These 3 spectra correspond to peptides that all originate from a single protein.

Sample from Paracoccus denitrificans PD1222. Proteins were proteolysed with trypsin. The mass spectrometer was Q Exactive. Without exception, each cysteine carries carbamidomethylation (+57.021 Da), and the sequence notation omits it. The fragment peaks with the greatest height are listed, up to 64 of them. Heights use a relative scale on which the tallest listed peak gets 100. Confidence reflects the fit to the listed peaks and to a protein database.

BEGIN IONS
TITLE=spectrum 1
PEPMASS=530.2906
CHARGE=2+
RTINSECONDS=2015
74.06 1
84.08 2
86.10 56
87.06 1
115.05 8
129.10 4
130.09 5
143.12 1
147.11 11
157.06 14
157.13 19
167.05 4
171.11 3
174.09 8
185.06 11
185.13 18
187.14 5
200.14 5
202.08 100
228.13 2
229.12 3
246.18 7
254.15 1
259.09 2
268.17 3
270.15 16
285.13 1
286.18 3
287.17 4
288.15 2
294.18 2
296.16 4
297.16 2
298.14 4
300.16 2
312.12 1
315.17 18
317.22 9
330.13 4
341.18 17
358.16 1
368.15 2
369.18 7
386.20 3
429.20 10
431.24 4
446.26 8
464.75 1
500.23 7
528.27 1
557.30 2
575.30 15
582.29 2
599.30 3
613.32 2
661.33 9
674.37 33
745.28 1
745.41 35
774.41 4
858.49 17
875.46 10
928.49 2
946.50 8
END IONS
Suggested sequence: SNLAVEEAVK
Posterior probability: 0.90
Also possible: nothing close
Peaks accounted for: 84.08 is immonium K-NH3 | 86.10 is immonium L/I | 87.06 is immonium N | 129.10 is y1-H2O | 130.09 is y1-NH3 | 143.12 is internal AV-CO | 147.11 is y1 | 157.13 is internal LA-CO | 171.11 is internal AV | 174.09 is a2 | 185.06 is b2-NH3 | 185.13 is internal LA | 200.14 is internal NL-CO | 202.08 is b2 | 228.13 is internal NL | 229.12 is internal VE | 246.18 is y2 | 259.09 is internal EE | 287.17 is a3 | 288.15 is y5^2+ | 297.16 is b3-H2O | 298.14 is b3-NH3 | 300.16 is internal AVE | 312.12 is internal EEA-H2O | 315.17 is b3 | 317.22 is y3 | 330.13 is internal EEA | 358.16 is internal VEE | 369.18 is b4-NH3 | 386.20 is b4 | 429.20 is internal AVEE | 446.26 is y4 | 557.30 is y5-H2O | 575.30 is y5 | 674.37 is y6 | 745.41 is y7 | 858.49 is y8

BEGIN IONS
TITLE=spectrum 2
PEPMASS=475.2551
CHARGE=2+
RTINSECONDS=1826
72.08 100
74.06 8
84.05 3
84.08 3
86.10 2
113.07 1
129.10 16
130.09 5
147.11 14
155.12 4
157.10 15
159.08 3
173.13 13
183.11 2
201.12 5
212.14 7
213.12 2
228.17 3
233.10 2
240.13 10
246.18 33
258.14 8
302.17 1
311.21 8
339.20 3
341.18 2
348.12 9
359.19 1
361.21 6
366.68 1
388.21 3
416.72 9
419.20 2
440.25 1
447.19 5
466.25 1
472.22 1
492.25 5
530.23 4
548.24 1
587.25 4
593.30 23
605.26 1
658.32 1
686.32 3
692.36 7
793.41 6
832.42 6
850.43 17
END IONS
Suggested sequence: VGTVTMDVK
Posterior probability: 0.99
Also possible: nothing close
Peaks accounted for: 72.08 is immonium V | 74.06 is immonium T | 84.08 is immonium K-NH3 | 129.10 is a2 | 130.09 is y1-NH3 | 147.11 is y1 | 157.10 is b2 | 159.08 is internal GT | 173.13 is internal TV-CO | 183.11 is internal TV-H2O | 201.12 is internal TV | 228.17 is y2-H2O | 233.10 is internal TM | 240.13 is b3-H2O | 246.18 is y2 | 258.14 is b3 | 302.17 is internal TVT | 339.20 is b4-H2O | 348.12 is internal TMD | 359.19 is internal GTVT | 361.21 is y3 | 388.21 is y7-H2O^2+ | 416.72 is y8-H2O^2+ | 440.25 is b5-H2O | 447.19 is internal VTMD | 466.25 is precursor-H2O^2+ | 492.25 is y4 | 593.30 is y5 | 686.32 is b7-H2O | 692.36 is y6 | 793.41 is y7 | 832.42 is y8-H2O | 850.43 is y8

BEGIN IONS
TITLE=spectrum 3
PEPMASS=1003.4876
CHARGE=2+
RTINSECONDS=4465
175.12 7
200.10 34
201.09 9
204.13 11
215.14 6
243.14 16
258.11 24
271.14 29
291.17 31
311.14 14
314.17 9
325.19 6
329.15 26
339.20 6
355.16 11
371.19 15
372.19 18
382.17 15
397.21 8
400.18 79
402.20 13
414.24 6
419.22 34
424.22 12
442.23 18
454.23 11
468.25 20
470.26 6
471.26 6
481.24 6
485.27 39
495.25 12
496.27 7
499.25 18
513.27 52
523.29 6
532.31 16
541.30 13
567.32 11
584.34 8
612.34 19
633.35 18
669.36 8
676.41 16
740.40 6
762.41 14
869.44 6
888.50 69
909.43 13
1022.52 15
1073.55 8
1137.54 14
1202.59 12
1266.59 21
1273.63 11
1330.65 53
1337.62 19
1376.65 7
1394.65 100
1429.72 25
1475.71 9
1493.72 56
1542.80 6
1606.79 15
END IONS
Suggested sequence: AAGAEIVGAEDLM[Oxidation]ETIQSGK
Posterior probability: 0.99
Also possible: nothing close
Peaks accounted for: 200.10 is b3 | 201.09 is internal AE | 204.13 is y2 | 215.14 is internal TI | 243.14 is a4 | 258.11 is internal GAE | 271.14 is b4 | 291.17 is y3 | 314.17 is internal AEI | 329.15 is internal AGAE | 371.19 is internal GAEI | 372.19 is a5 | 382.17 is b5-H2O | 400.18 is b5 | 402.20 is y4-NH3 | 419.22 is y4 | 485.27 is a6 | 495.25 is b6-H2O | 513.27 is b6 | 532.31 is y5 | 584.34 is a7 | 612.34 is b7 | 633.35 is y6 | 669.36 is b8 | 740.40 is b9 | 762.41 is y7 | 869.44 is b10 | 909.43 is y8 | 1022.52 is y9 | 1073.55 is y10-CH4SO | 1137.54 is y10 | 1202.59 is y11-CH4SO | 1266.59 is y11 | 1273.63 is y12-CH4SO | 1330.65 is y13-CH4SO | 1337.62 is y12 | 1376.65 is y13-H2O | 1394.65 is y13 | 1429.72 is y14-CH4SO | 1475.71 is y14-H2O | 1493.72 is y14 | 1542.80 is y15-CH4SO | 1606.79 is y15

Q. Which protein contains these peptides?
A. Large ribosomal subunit protein uL1 (rplA, A1B012).

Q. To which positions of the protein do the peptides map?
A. SNLAVEEAVK (19-28), AAGAEIVGAEDLMETIQSGK (89-108), VGTVTMDVK (142-150).

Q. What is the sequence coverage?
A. 39 of 233 amino acid residues (17%).